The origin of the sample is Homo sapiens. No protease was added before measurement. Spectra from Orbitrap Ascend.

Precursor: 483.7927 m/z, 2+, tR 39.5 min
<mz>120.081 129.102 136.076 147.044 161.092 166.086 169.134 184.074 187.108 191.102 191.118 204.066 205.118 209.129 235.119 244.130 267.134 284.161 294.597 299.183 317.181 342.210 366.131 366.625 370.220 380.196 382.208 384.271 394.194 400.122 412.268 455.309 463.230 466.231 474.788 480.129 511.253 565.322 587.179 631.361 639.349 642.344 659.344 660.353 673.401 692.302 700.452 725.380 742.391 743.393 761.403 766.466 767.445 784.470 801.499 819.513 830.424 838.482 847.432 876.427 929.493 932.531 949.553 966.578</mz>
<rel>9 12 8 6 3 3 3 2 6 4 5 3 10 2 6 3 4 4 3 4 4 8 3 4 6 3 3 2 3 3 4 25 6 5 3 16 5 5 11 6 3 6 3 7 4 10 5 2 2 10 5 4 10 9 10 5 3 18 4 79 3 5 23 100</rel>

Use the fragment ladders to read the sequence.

Neutral mass 965.571 Da (precursor m/z 483.7927, 2+).

Stepping through the y ions from the C-terminus, beginning from water plus a proton (19.018):
y1 166.086: +147.068 = F
y2 267.134: +101.048 = T
y4 511.253: +244.119 = possibly F + P, or L/I + M
y5 639.349: +128.096 = K
y6 767.445: +128.096 = K
y7 838.482: +71.037 = A
From the last y ion up to MH+: 128.10 = K

Stepping through the b ions from the N-terminus, beginning from a proton (1.007):
b? 700.452: +699.445 = an unassigned stretch
b? 801.499: +101.047 = T
Between the last b ion and the whole peptide (MH+ - H2O): 147.07 = F

These steps get as far as KAKK{244.119}TF, leaving the gaps open.

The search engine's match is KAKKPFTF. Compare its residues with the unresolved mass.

244.119 = PF (calculated 244.121)
Whole peptide: calculated 965.570 Da, measured 965.571.

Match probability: 99%
Assignments:
166.086 → y1
267.134 → y2
511.253 → y4
639.349 → y5
767.445 → y6
838.482 → y7
700.452 → b6
801.499 → b7
784.470 → b7-NH3
474.788 → p-H2O 2+
966.578 → p
120.081 → imm(F)